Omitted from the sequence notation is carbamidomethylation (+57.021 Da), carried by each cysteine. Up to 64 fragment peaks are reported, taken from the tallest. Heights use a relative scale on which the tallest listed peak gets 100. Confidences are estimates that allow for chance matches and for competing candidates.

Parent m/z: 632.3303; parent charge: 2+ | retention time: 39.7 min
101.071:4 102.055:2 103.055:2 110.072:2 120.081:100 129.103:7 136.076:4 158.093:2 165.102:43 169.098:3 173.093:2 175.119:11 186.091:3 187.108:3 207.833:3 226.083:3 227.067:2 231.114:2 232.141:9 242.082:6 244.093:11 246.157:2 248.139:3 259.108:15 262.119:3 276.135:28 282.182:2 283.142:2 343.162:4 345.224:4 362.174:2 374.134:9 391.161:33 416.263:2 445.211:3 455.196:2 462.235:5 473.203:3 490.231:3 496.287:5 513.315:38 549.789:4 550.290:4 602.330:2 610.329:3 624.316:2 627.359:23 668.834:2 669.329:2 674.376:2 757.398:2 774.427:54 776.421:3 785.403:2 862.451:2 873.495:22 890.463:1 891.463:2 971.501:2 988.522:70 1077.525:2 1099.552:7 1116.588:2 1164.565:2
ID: FQDVFNPALGR
P(correct): 99%
Theoretical neutral mass: 1262.6408 Da; Intensity explained: 81%; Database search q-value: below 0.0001; Measured neutral mass: 1262.646 Da
Annotation:
- 120.081: immonium F
- 988.522: y_9
- 774.427: y_7
- 513.315: y_5
- 391.161: b_3
- 276.135: b_2
- 627.359: y_6
- 873.495: y_8
- 259.108: b_2-NH3
- 175.119: y_1
- 244.093: QD internal
- 374.134: b_3-NH3
- 232.141: y_2
- 1099.552: y_10-NH3
- 496.287: y_5-NH3
- 462.235: a_4
- 343.162: QDV internal
- 345.224: y_3
- 550.290: y_10-H2O++ isotope
- 549.789: y_10-H2O++
- 101.071: immonium Q
- 248.139: a_2
- 490.231: b_4
- 262.119: FN internal
- 169.098: PA internal
- 610.329: y_6-NH3
- 473.203: b_4-NH3
- 971.501: y_9-NH3
- 757.398: y_7-NH3
- 282.182: PAL internal
- 416.263: y_4
- 1116.588: y_10
- 158.093: y_1-NH3
- 362.174: DVF internal
- 283.142: NPA internal

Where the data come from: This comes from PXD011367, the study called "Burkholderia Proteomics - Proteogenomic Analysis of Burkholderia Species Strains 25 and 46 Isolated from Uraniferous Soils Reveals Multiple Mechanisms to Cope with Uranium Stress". Sample organism: Burkholderia sp. H5.7(2011). The sample: strain: SRS-46; genome: SAMN08567954; material: cells; treatment: untreated (no uranium); dose: 0 µM uranium; time: 1 day; medium: 4 M medium with 0.04% yeast extract. Protein digestion was performed with trypsin. These spectra were measured on Q Exactive.